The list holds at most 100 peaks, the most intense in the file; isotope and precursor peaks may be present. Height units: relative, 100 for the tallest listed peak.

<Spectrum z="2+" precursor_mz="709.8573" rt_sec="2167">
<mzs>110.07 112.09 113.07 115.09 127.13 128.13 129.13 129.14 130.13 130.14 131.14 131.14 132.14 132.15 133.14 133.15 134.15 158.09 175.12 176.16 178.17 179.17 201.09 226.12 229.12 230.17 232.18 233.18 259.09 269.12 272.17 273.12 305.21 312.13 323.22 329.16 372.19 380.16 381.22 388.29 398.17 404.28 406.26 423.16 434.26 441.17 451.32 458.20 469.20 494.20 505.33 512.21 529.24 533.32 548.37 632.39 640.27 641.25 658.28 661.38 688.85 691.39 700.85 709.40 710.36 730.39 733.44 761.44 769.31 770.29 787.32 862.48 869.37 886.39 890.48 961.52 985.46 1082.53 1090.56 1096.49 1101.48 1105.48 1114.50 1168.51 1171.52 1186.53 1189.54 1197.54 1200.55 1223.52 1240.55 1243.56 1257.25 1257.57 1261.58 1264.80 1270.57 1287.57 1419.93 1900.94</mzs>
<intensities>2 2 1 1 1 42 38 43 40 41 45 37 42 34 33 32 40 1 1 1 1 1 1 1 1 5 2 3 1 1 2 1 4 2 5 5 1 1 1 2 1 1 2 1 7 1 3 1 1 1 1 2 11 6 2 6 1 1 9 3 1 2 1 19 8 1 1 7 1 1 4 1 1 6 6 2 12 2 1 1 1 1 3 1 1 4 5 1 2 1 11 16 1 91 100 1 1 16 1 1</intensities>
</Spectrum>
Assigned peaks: 175.12 y1 +R | 329.16 y3 +N[Ammonia-loss]G | 458.20 y4 +E | 529.24 y5 +A | 658.28 y6 +E | 787.32 y7 +E | 886.39 y8 +V | 985.46 y9 +V | 434.26 b1 +[TMTpro]-E | 533.32 b2 +V | 632.39 b3 +V | 761.44 b4 +E | 890.48 b5 +E | 961.52 b6 +A | 1090.56 b7 +E | 158.09 y1-NH3 | 312.13 y3-NH3 | 441.17 y4-NH3 | 512.21 y5-NH3 | 640.27 y6-H2O | 641.25 y6-NH3 | 769.31 y7-H2O | 770.29 y7-NH3 | 869.37 y8-NH3 | 406.26 a1 | 505.33 a2 | 733.44 a4 | 862.48 a5 | 700.85 prec-H2O++ | 112.09 imm R-NH3 | 305.21 intact tag | 127.13 reporter | 128.13 reporter | 129.13 reporter | 129.14 reporter | 130.13 reporter | 130.14 reporter | 131.14 reporter | 131.14 reporter | 132.14 reporter | 132.15 reporter | 133.14 reporter | 133.15 reporter | 134.15 reporter
Leading candidate: [TMTpro]-EVVEEAEN[Ammonia-loss]GR
ID confidence: more likely than not

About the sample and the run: The biological source of the sample is Rattus norvegicus. Conditions of this sample: material: hippocampus; time: aged (70 weeks old at start); tmt mix: ethanol gavage and water gavage rats; fraction: 23. Digestion enzyme: trypsin. The mass spectrometer was Q Exactive HF.